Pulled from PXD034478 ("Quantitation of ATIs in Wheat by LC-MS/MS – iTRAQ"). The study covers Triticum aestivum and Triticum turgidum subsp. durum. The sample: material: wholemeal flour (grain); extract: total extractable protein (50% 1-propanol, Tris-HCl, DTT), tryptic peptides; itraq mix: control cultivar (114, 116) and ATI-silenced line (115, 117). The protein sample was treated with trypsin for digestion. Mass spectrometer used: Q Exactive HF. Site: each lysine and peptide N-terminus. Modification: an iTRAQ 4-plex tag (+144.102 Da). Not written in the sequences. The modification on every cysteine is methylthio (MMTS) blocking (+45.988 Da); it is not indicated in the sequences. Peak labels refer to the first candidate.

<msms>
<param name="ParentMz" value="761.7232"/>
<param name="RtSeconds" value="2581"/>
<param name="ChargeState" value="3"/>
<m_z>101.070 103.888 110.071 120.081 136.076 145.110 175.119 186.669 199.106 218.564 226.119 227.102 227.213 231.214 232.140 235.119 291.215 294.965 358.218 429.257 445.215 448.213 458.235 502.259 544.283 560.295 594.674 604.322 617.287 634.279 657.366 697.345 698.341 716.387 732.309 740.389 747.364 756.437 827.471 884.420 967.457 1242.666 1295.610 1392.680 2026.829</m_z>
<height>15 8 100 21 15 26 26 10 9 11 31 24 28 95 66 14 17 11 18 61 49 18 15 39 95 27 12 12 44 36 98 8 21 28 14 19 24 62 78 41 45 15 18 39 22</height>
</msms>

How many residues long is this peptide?
Its length is 21 residues.

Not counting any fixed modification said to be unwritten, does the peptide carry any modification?
Yes, list oxidation on M13 and deamidation on N17.

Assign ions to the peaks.
175.119 = y1 +R, 232.140 = y2 +G, 448.213 = y4 +TD, 634.279 = y6 +AN[Deamidated], 747.364 = y7 +L, 884.420 = y8 +H, 445.215 = b3 +QGD, 544.283 = b4 +V, 657.366 = b5 +I, 756.437 = b6 +V, 827.471 = b7 +A, 967.457 = y9-CH4SO, 1392.680 = y14-CH4SO, 740.389 = precursor-CH4SO(3+), 226.119 = internal-PAG, 101.070 = imm. Q, 110.071 = imm. H, 145.110 = cleaved tag

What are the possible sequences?
QGDVIVAPAGSIM[Oxidation]HLAN[Deamidated]TDGR
Posterior probability: 0.95

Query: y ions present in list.
y1, y2, y4, y6, y7 and y8.

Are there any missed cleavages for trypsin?
Zero.

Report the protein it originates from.
Cupin type-1 domain-containing protein (TRITD_4Bv1G004760, A0A9R0W6U3, Triticum turgidum), residues 251 to 271; the same sequence is also encoded elsewhere (other genes: 5).